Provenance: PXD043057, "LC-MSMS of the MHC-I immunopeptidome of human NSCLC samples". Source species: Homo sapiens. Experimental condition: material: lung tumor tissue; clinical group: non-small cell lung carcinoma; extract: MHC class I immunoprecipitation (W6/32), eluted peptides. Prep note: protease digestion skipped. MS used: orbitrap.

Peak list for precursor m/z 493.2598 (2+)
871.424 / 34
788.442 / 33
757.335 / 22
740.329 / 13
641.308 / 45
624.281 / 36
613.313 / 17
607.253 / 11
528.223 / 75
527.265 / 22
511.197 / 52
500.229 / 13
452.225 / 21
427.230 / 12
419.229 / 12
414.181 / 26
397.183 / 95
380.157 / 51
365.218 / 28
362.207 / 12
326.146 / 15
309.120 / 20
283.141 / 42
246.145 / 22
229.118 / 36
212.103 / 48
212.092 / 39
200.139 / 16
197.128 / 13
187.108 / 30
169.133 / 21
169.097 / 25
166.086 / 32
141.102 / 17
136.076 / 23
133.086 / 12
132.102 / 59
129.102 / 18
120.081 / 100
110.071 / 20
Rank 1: NPNAMLVNL
Confidence in the match: 99%
Elemental formula: C42H72N12O13S
Monoisotopic mass: 984.5063 Da
Precursor mass error: -1.2 ppm
Intensity explained: 54%
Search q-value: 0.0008
Measured neutral mass: 984.505 Da
Fragment annotation: 132.102 [y1]; 246.145 [y2]; 212.103 [b2]; 326.146 [b3]; 397.183 [b4]; 528.223 [b5]; 641.308 [b6]; 229.118 [y2-NH3]; 309.120 [b3-NH3]; 380.157 [b4-NH3]; 511.197 [b5-NH3]; 624.281 [b6-NH3]; 500.229 [a5]; 613.313 [a6]; 283.141 [internal PNA]; 414.181 [internal PNAM]; 527.265 [internal PNAML]